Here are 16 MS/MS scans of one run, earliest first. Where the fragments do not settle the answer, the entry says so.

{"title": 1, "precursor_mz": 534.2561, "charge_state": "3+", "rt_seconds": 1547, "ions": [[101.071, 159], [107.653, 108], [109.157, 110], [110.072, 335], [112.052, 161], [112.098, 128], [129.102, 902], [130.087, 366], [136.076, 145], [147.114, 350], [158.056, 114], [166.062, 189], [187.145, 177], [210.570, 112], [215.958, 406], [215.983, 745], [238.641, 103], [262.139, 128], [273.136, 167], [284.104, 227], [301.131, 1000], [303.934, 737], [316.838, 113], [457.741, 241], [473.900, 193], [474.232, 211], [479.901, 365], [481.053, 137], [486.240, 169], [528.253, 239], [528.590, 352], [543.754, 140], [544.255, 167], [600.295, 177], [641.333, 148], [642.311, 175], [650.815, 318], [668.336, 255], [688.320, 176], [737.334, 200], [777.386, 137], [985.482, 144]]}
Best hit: no confident match

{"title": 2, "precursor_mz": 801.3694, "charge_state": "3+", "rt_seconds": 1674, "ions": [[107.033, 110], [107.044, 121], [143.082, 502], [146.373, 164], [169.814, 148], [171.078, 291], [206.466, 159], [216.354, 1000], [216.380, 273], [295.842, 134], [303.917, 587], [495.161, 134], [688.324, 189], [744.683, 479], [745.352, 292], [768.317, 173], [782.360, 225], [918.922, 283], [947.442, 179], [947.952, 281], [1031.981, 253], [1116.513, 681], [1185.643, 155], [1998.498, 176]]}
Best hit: no confident match

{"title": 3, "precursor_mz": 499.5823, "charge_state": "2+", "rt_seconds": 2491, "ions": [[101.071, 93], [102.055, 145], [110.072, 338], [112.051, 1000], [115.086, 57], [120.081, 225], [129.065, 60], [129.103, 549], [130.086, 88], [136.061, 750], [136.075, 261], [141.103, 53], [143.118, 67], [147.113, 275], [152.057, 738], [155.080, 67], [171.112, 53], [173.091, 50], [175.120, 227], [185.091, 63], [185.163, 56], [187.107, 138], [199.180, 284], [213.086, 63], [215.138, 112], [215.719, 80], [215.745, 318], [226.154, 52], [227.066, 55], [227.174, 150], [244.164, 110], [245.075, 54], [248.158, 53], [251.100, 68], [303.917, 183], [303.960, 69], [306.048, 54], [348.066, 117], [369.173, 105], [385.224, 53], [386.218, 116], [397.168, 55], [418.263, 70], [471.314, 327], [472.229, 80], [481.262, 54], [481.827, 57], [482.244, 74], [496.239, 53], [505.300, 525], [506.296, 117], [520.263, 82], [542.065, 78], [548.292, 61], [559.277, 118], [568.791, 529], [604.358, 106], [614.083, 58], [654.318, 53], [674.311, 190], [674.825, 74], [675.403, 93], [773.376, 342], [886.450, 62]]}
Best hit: unassigned

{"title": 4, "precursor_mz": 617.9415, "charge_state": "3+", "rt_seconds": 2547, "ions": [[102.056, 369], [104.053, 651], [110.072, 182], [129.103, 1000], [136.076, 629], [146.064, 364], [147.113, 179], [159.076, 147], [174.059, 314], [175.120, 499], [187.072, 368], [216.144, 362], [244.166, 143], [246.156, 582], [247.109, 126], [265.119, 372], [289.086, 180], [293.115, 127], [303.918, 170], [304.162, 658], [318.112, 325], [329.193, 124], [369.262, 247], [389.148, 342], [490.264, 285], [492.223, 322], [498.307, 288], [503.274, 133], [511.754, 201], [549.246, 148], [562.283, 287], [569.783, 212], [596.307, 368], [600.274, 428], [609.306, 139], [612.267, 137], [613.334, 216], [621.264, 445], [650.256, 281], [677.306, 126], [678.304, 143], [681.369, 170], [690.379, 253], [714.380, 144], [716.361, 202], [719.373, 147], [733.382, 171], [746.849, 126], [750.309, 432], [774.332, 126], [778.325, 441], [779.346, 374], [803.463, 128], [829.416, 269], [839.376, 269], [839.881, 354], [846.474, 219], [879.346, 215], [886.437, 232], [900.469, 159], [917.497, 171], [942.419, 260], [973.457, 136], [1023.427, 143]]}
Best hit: no reliable match

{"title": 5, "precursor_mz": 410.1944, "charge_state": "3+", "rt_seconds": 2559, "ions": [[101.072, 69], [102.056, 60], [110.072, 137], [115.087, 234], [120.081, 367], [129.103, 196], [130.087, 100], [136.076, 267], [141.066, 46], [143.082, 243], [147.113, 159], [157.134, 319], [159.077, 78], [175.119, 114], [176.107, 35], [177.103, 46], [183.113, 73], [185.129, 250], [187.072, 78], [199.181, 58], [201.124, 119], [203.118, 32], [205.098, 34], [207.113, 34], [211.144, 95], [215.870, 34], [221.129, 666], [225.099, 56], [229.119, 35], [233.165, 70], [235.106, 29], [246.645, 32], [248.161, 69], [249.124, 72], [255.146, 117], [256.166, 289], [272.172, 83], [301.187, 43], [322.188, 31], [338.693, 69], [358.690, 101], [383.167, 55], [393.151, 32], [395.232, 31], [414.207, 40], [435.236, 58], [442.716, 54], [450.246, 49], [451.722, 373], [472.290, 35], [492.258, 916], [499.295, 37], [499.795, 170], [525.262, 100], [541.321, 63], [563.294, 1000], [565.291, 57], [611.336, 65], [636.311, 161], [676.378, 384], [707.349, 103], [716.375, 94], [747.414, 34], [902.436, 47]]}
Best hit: no confident match

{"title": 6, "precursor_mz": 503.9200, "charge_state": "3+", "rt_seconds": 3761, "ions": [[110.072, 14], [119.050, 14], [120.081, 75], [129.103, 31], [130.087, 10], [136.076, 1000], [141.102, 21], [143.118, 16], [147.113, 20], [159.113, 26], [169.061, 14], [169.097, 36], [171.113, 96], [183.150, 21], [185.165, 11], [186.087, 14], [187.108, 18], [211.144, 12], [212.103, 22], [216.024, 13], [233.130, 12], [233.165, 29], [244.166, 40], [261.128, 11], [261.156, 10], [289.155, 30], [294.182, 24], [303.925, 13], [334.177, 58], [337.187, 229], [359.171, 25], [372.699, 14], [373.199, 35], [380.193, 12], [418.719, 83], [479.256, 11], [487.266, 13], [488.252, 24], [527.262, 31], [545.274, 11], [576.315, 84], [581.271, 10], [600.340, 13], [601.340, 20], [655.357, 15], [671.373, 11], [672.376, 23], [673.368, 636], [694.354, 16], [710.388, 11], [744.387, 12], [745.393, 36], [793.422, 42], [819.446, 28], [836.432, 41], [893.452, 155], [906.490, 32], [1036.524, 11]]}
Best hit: not identified
A peptide near this m/z would explain some peaks: IGYPAPNFK, 2+, precursor 503.77. Ions: y1 147.113; b2 171.113; y2 294.182; b3 334.177; y5 576.315; y6 673.368; y7 836.432; y8 893.452

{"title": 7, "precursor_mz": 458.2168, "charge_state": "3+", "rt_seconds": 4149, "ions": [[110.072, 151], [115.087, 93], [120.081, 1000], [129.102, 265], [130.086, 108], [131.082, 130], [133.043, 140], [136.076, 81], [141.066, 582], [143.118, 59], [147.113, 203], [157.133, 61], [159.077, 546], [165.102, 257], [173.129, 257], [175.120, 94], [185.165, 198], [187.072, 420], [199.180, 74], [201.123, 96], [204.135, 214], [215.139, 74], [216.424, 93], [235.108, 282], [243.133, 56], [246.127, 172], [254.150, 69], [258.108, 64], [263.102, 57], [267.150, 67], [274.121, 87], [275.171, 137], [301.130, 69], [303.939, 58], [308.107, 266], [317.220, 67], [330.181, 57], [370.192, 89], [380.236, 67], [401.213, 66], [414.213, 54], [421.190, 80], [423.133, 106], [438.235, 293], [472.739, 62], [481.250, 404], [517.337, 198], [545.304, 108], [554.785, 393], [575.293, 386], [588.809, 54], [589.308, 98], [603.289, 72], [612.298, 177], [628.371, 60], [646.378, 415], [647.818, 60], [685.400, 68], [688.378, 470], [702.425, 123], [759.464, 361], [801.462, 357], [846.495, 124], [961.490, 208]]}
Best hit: unidentified

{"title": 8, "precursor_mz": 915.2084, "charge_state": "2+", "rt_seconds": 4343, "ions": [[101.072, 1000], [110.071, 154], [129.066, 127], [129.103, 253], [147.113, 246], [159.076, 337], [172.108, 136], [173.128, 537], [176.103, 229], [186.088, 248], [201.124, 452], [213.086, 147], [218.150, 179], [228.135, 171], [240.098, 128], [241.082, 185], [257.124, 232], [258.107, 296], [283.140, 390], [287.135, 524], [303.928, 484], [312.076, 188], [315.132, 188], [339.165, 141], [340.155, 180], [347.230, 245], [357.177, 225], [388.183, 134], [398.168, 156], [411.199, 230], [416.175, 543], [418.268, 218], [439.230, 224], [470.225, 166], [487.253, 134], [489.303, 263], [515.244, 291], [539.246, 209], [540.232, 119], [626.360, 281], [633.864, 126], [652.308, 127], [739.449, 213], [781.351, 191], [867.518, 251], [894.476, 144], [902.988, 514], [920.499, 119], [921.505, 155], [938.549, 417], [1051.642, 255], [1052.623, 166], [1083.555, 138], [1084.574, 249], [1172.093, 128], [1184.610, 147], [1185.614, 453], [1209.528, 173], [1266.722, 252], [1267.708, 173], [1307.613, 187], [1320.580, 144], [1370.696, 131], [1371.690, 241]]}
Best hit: unidentified

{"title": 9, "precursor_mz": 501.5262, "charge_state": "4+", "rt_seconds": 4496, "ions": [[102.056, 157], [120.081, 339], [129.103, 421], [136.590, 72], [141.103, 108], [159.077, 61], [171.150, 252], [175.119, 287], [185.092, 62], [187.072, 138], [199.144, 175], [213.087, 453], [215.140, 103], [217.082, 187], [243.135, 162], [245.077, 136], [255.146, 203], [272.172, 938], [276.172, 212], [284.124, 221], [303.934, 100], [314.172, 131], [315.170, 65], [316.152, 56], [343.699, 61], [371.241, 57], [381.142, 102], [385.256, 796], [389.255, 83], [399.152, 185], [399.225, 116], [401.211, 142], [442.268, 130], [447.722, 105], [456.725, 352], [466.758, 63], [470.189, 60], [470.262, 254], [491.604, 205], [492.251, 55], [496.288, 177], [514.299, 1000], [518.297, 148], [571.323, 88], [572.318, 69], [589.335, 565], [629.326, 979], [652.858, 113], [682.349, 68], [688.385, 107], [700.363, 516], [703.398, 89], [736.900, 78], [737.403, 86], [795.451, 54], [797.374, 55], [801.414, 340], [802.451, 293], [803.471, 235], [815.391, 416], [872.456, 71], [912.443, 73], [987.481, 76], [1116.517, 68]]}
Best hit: no peptide assigned
A peptide near this m/z would explain some peaks: FKLEAPDADELPR, 3+, precursor 500.93. Ions: y1 175.119; y2 272.172; b2 276.172; y3 385.256; b3 389.255; y4 514.299; b4 518.297; b5 589.335; y5 629.326; y6 700.363; b7 801.414; y7 815.391; b8 872.456; y8 912.443; b9 987.481; b10 1116.517

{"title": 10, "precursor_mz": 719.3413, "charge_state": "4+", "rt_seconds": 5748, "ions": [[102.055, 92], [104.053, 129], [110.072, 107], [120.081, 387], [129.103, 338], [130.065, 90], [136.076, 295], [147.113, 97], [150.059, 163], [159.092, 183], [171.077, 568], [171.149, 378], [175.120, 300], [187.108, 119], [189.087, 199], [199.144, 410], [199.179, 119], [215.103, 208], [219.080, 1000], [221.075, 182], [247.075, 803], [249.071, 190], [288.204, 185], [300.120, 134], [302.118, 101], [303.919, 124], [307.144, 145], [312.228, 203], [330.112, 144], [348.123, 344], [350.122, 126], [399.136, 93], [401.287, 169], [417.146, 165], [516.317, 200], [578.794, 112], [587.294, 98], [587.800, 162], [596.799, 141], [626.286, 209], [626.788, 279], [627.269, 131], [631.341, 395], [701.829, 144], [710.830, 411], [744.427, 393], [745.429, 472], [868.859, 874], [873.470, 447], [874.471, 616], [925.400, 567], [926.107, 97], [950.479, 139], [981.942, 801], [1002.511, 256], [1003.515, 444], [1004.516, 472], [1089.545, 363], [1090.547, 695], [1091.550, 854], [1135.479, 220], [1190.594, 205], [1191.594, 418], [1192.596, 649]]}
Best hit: unassigned

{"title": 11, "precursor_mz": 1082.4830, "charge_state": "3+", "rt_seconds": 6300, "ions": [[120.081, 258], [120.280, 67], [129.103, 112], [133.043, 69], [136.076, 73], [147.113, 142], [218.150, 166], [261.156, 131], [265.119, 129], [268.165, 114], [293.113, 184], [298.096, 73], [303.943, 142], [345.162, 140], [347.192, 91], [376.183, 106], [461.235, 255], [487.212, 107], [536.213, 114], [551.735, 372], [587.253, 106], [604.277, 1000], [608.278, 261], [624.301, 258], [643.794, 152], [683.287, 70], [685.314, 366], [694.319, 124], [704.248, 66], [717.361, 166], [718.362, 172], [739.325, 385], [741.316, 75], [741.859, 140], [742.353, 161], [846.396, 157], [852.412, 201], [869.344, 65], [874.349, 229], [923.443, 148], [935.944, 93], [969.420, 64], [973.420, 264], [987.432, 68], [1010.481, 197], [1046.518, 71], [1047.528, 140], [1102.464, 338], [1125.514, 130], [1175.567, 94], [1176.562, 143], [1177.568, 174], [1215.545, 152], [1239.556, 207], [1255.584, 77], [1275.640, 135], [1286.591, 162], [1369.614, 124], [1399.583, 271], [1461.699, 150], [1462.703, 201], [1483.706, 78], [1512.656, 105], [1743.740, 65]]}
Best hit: unknown

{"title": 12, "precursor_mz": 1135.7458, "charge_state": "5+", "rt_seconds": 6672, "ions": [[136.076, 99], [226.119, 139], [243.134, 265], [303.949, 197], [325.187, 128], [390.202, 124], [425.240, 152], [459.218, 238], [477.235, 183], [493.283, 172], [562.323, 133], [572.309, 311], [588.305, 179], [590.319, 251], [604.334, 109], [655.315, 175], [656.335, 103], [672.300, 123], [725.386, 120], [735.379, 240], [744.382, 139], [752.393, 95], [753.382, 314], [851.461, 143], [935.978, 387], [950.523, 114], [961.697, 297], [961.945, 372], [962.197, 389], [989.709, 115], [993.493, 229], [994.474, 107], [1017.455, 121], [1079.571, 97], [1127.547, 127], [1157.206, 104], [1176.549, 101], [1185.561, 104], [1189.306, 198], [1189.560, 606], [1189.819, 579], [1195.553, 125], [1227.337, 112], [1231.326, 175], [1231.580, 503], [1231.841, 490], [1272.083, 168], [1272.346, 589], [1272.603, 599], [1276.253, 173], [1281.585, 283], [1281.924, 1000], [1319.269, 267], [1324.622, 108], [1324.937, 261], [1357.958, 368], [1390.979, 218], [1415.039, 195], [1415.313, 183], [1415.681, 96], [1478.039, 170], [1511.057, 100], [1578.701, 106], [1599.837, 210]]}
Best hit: no reliable match

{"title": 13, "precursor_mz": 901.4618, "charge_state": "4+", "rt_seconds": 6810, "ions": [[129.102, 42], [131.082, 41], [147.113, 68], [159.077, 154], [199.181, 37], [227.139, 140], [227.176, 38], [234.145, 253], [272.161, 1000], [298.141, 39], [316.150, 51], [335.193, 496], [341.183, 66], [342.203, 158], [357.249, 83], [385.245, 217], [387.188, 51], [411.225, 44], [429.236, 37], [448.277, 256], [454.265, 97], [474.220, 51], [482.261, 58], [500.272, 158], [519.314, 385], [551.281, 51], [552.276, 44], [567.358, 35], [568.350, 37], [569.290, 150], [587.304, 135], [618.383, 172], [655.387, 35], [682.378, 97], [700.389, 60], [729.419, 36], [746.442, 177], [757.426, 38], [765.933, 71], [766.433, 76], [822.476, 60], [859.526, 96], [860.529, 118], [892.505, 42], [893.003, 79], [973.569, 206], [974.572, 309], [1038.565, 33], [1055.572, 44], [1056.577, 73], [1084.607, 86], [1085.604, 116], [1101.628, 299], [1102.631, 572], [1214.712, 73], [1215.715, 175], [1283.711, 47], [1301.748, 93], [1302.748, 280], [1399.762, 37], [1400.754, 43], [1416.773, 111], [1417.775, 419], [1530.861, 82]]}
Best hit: not identified
A peptide near this m/z would explain some peaks: SALLDSIQNLQVALTSK, 2+, precursor 901.01. Ions: y1 147.113; b2 159.077; y2 234.145; b3 272.161; y3 335.193; b4 385.245; y4 448.277; b5 500.272; y5 519.314; b6 587.304; y6 618.383; b7 700.389; y7 746.442; y8 859.526; y9 973.569; b10 1055.572; y10 1101.628; y11 1214.712; y12 1301.748; y13 1416.773

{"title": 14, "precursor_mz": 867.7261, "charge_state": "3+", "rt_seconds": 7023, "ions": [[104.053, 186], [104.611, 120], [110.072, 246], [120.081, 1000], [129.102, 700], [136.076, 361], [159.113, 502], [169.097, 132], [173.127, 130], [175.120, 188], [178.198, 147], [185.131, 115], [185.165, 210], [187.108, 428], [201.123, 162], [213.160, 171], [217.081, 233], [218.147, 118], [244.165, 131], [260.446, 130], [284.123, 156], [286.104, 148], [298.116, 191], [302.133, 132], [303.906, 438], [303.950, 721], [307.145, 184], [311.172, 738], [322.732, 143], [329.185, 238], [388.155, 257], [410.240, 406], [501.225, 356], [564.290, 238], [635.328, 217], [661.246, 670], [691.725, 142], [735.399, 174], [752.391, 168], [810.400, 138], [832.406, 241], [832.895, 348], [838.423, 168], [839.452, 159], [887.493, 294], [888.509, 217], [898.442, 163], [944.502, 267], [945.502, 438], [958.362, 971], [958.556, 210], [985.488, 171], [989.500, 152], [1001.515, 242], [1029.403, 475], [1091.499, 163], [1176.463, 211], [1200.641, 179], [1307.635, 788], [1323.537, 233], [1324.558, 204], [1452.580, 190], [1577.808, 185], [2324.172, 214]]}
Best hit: none found

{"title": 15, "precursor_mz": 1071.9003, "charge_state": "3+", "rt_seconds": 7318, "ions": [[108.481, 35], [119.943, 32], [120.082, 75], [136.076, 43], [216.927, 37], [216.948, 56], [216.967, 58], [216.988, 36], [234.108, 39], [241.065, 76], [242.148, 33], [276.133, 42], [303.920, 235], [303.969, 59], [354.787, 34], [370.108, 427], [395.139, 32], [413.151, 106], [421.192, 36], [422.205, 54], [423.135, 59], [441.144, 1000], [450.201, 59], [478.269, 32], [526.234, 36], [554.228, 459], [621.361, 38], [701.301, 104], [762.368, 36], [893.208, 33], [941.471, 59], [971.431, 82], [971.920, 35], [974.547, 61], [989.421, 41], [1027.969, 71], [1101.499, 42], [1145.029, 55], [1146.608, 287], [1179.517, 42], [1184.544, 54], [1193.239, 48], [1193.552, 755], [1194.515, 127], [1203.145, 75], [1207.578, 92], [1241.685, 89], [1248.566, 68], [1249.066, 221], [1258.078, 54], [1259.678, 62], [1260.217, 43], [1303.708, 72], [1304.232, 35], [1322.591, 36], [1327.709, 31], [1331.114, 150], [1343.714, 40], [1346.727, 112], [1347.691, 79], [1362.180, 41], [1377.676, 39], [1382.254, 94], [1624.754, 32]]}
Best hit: not identified

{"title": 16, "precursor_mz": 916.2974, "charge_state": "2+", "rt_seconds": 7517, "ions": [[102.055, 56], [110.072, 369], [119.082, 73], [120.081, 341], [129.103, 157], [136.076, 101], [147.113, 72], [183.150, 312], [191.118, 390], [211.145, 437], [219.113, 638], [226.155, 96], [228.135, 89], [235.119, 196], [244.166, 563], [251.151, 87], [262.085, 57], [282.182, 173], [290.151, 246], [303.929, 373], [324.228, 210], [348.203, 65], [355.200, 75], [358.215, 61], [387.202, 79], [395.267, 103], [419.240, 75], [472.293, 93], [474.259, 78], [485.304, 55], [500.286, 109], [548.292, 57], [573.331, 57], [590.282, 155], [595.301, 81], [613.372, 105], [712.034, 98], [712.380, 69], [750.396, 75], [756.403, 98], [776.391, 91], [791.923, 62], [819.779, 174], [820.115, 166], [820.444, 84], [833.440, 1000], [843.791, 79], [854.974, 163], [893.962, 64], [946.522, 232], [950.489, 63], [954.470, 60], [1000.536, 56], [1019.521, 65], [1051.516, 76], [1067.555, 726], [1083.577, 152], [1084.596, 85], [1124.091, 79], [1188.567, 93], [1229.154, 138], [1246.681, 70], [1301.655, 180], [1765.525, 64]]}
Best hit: none found
A peptide near this m/z would explain some peaks: AFAPILPHLAEEVFQHIPYVTEPK, 3+, precursor 916.16. Ions: y1 147.113; b2 219.113; y2 244.166; b3 290.151; b4 387.202; y4 474.259; b5 500.286; b6 613.372; y7 833.440; y8 946.522; y9 1083.577

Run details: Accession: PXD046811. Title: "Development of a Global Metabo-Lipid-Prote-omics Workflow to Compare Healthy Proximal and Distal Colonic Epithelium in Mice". Sample: Mus musculus. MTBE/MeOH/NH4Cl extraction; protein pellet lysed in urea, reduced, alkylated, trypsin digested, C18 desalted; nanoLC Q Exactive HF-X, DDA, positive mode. Sample details: genotype: wild type; health: healthy. Proteins were digested with trypsin. Mass spectrometer: Q Exactive HF-X. Fragmentation method: HCD.